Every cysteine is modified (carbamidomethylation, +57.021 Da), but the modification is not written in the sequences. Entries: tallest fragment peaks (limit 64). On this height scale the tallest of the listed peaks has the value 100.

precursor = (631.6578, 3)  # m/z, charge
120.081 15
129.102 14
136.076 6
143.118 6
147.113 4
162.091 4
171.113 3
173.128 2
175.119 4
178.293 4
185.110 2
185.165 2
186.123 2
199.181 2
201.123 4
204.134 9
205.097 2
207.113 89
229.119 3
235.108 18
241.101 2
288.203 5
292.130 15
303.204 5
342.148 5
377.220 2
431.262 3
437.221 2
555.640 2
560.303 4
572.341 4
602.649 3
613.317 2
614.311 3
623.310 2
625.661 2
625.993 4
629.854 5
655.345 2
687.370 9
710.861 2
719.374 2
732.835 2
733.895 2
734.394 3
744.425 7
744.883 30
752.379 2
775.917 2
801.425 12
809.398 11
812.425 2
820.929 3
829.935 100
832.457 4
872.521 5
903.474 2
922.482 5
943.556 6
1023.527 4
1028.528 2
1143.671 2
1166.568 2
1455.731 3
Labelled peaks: y1 147.113, y2 204.134, y3 303.204, y4 431.262, y5 560.303, y7 744.425, y8 872.521, y9 943.556, y11 1143.671, y11++ 572.341, y12++ 629.854, y13++ 687.370, y14++ 744.883, y15++ 801.425, y16++ 829.935, y17++ 903.474, y17+++ 602.649, b2 235.108, b3 292.130, y1-H2O 129.102, y2-H2O 186.123, y6-NH3 614.311, y16-H2O++ 820.929, b12-NH3++ 623.310, a2 207.113, parent-H2O+++ 625.661, int GL-CO 143.118, int GL 171.113, int SL-CO 173.128, int SL 201.123, int FG 205.097, int LD 229.119, F immonium 120.081, parent-H2O+++ isotope 625.993
Top candidate: SFGLDDDSLAKLAEQVGK
How sure: near certain, 99%
Chemical formula: C82H133N21O30 | Mass error: -0.6 ppm | Matched intensity: 81% | Cleavages seen: 15 of 17 | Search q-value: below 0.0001 | Source protein: Interferon-inducible GTPase 5 (Irgc, Q8C262) | Location: 303-320 | Protein's organism: Mus musculus | Neutral mass: 1891.952 Da

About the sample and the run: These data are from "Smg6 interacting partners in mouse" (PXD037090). Sample: Mus musculus. Sample details: material: chromatoid body from testis; genotype: control (Smg6 floxed, Ngn3-Cre negative); extract: DDX4 immunoprecipitation (chromatoid body isolation). The enzyme used for digestion was trypsin. Spectra were acquired by HCD fragmentation; the instrument was LTQ Orbitrap Elite.